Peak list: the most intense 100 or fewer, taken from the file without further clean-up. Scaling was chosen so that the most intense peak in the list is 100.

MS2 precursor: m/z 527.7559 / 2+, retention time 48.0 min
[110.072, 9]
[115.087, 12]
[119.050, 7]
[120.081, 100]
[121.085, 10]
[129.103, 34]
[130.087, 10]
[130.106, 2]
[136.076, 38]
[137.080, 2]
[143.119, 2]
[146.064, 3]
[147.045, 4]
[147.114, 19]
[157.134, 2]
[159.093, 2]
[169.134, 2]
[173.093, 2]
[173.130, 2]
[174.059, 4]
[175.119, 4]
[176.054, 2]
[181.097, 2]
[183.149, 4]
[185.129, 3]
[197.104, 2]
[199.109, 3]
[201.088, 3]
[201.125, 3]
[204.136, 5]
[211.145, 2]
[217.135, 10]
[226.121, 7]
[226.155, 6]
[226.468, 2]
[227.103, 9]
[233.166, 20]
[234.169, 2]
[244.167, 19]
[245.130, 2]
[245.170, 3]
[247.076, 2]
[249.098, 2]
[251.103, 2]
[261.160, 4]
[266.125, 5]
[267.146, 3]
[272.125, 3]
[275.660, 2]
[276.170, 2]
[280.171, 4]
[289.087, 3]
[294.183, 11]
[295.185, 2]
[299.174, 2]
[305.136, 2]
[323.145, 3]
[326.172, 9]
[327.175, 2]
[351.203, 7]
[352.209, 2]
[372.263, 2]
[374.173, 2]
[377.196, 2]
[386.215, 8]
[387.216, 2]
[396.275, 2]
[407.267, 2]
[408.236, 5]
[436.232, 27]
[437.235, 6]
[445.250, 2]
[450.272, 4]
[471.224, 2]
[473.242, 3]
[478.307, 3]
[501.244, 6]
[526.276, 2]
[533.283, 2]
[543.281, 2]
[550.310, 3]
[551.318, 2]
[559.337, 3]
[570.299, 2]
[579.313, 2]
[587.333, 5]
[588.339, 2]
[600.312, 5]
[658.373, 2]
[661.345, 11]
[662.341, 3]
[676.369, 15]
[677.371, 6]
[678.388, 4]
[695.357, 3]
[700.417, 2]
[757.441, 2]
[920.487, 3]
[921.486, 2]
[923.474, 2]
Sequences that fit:
- MDLGGGMFVK | confident, 98%
Matched intensity: 30% | Cleavages seen: 4 of 9 | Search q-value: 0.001 | Neutral mass: 1053.497 Da | Order not shown by the fragments: G4-V9
What each peak is: immonium F = 120.081, immonium F iso1 = 121.085, y1-H2O = 129.103, y1-NH3 = 130.087, y1-H2O iso1 = 130.106, y1 = 147.114, b2 = 247.076, y7 = 695.357, y9 = 923.474

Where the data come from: The protease here was trypsin. Fragmentation was carried out by HCD.